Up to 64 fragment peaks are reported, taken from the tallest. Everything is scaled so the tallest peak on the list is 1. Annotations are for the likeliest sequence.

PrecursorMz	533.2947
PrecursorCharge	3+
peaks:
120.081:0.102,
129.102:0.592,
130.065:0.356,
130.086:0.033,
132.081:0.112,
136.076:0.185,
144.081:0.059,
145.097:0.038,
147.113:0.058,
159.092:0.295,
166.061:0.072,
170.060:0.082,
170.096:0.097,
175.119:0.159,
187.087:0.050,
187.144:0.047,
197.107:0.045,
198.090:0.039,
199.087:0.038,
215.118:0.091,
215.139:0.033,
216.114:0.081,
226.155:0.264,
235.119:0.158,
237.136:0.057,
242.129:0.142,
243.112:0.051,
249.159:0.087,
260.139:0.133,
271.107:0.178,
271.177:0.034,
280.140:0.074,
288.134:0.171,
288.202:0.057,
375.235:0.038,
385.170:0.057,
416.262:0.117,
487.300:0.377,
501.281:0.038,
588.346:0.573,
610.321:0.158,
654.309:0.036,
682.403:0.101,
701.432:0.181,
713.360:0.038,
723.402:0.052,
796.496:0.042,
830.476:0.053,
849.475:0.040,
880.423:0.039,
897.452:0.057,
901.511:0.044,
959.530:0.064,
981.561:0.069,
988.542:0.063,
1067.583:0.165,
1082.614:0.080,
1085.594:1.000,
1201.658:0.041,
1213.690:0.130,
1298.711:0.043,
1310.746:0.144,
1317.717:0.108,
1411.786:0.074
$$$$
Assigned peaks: 175.119 y1 +R, 288.202 y2 +L, 416.262 y3 +Q, 487.300 y4 +A, 588.346 y5 +T, 701.432 y6 +L, 830.476 y7 +E, 901.511 y8 +A, 988.542 y9 +S, 1085.594 y10 +P, 1213.690 y11 +K, 1310.746 y12 +P, 1411.786 y13 +T, 288.134 b2 +WT, 897.452 b8, 271.177 y2-NH3, 1067.583 y10-H2O, 880.423 b8-NH3, 260.139 a2, 187.144 internal LT-CO, 215.139 internal LT, 226.155 internal PK, 385.170 internal PSAE, 610.321 internal PKPSAE, 159.092 imm(W)
Candidate: WTPKPSAELTAQLR (confidence 99%)
Modifications: none; Formula: C72H116N20O21; Error: -0.1 ppm; Intensity explained: 55%; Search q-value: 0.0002; From protein: BRO1 domain-containing protein (NEMVEDRAFT_v1g181204, A7RRP2); Protein's organism: Nematostella vectensis; Neutral mass: 1596.862 Da; Residues whose order the peaks leave open: none

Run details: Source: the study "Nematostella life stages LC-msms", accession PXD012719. The sample was taken from Nematostella vectensis. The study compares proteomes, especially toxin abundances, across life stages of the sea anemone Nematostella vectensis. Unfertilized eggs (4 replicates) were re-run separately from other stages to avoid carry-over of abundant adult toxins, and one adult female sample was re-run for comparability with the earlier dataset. The digesting enzyme was trypsin. Data were collected on Q Exactive. Note that fragments of known charge are reported as if singly charged.